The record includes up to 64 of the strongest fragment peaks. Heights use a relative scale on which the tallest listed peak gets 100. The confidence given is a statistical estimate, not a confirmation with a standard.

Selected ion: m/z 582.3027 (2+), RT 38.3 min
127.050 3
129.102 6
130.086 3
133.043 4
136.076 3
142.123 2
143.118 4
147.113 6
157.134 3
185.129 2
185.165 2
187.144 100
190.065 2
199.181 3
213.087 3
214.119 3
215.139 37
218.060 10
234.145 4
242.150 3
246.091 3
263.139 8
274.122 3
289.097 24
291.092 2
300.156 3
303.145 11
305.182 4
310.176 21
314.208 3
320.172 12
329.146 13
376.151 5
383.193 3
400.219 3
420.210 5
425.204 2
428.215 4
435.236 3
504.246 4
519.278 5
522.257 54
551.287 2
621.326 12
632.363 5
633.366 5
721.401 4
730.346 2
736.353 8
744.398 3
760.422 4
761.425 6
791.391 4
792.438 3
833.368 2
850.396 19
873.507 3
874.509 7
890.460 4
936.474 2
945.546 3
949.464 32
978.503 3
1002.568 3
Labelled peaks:
147.113  y1
310.176  y2
425.204  y3
522.257  y4
621.326  y5
736.353  y6
850.396  y7
949.464  y8
215.139  b2
314.208  b3
129.102  y1-H2O
130.086  y1-NH3
504.246  y4-H2O
833.368  y7-NH3
187.144  a2
213.087  int(PD)
214.119  int(VN)
329.146  int(VND)
376.151  int(PDY)
428.215  int(VNDV)
136.076  Imm-Y
Best match: TIVNDVPDYK
ID confidence: 0.99
Calculated mass: 1162.5870 Da | Error: +3.3 ppm | Explained intensity: 63% | Protein match: DNA-3-methyladenine glycosylase (tag, A0AA86AQ79) | Location: 129-138

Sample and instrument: Species listed for the study: Sulfurospirillum multivorans and Sulfurospirillum cavolei NBRC 109482. Recorded for this sample: material: cells; extract: crude extract, short SDS gel cleanup. Cleaved with trypsin. Spectra were acquired by HCD fragmentation; the instrument was Orbitrap Fusion.